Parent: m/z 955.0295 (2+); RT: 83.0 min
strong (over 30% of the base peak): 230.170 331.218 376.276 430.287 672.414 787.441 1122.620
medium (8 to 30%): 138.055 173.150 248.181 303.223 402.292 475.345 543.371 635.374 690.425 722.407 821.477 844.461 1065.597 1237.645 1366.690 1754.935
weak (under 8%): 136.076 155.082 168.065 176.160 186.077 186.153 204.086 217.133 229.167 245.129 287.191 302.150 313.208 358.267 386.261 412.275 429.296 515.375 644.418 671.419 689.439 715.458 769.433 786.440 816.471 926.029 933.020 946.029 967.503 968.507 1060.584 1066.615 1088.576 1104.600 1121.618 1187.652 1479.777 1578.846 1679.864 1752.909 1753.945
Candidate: (tmt)-TVLEN(deam)GPFVSC(cam)VK(tmt), probability 99%
PTMs: a TMT 6/10/11-plex tag on the N-terminus, deamidation on N5, carbamidomethylation on C11 and a TMT 6/10/11-plex tag on K13
Precursor mass error: +0.6 ppm
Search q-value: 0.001
Neutral mass: 1908.044 Da
Order not shown by the fragments: P7-F8
Peak labels: 155.08 GP internal, 217.13 PF-CO internal, 230.17 tag ion, 245.13 PF internal, 302.15 GPF internal, 303.22 a1, 331.22 b1, 358.27 y1-H2O, 376.28 y1, 402.29 a2, 412.28 b2-H2O, 430.29 b2, 475.35 y2, 515.38 a3, 543.37 b3, 635.37 y3, 644.42 a4, 672.41 b4, 722.41 y4, 769.43 b5-H2O, 787.44 b5, 816.47 a6, 821.48 y5, 844.46 b6, 946.03 p-H2O^2, 1060.58 a8, 1065.60 y7, 1088.58 b8, 1104.60 y8-H2O, 1122.62 y8, 1187.65 b9, 1237.65 y9, 1366.69 y10, 1479.78 y11, 1578.85 y12

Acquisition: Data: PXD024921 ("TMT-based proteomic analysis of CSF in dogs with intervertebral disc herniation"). Material from Canis lupus familiaris was analysed. Conditions of this sample: material: cerebrospinal fluid; multiplexed groups: intervertebral disc herniation and healthy control, with pooled internal standard. Enzyme used for proteolysis: trypsin. Data acquired on Q Exactive Plus.